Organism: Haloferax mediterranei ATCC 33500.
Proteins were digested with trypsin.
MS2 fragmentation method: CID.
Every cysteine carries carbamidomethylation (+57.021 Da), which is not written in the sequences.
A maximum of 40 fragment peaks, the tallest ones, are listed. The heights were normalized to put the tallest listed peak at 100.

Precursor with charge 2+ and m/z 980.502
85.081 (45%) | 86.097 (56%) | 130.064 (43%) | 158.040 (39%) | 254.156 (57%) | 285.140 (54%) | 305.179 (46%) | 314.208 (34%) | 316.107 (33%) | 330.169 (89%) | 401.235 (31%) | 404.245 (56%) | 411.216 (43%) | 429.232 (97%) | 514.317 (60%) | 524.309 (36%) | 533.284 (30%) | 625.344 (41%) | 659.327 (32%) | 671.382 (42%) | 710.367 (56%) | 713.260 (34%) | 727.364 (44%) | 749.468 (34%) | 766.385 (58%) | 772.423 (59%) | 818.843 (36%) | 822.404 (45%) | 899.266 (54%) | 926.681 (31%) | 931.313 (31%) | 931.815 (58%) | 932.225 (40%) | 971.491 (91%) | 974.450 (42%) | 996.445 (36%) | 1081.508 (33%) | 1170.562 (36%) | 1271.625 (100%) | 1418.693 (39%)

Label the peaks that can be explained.
y3 +ASK 305.18
y4 +V 404.25
y5 +E 533.28
y7 +GH 727.36
y12 1170.56
y13 +T 1271.63
y14 +F 1418.69
y15^2 +L 766.39
b3 +IDT 330.17
b4 +V 429.23
b4-18 411.22
b5-18 524.31
b6-18 671.38
b7-18 772.42
a4 401.24
precursor-18^2 971.49
L/I immonium 86.10

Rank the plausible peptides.
IDTVLFTGSAEVGHEVASK (prob. 99%)

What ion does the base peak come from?
The ion y13 gives the peak at m/z 1271.625; it corresponds to the last 13 residues (TGSAEVGHEVASK), charge 1+.

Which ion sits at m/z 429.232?
Identity of m/z 429.232: b4 - the first 4 residues (IDTV), charge 1+.

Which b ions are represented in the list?
b3 and b4.